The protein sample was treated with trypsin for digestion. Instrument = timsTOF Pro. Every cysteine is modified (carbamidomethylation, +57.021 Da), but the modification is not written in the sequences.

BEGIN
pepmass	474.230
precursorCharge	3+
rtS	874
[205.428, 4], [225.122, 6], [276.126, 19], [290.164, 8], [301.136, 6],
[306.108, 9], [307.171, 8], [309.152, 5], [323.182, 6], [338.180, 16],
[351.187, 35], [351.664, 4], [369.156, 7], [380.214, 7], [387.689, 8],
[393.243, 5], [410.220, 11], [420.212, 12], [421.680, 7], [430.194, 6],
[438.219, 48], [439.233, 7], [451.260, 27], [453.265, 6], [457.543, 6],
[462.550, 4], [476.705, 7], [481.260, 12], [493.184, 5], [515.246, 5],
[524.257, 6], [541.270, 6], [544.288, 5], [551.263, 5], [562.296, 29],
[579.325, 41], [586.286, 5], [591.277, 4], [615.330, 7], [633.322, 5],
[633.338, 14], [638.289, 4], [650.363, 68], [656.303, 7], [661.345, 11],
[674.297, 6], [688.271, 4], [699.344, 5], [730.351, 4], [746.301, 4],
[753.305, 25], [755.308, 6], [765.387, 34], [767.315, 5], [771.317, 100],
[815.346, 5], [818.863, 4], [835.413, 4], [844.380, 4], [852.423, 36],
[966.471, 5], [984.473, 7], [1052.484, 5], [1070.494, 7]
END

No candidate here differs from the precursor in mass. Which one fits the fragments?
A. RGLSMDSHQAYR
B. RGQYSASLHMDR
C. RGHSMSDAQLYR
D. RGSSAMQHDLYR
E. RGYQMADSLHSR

Answer: C
Matched ions (b and y): 1 for A, 0 for B, 13 for C, 2 for D and 0 for E.

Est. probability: 99%
Annotation:
y2+ 338.18
y3+ 451.26
y4+ 579.33
y4++ 290.16
y5+ 650.36
y6+ 765.39
y7+ 852.42
y9+ 1070.49
b3+ 351.19
b4+ 438.22
b6+ 656.30
b7+ 771.32
b8++ 421.68
y4-NH3+ 562.30
y5-NH3+ 633.34
y9-H2O+ 1052.48
b4-H2O+ 420.21
b5-H2O++ 276.13
b6-H2O+ 638.29
b7-H2O+ 753.31
b9-H2O++ 476.71
internal-SMS 306.11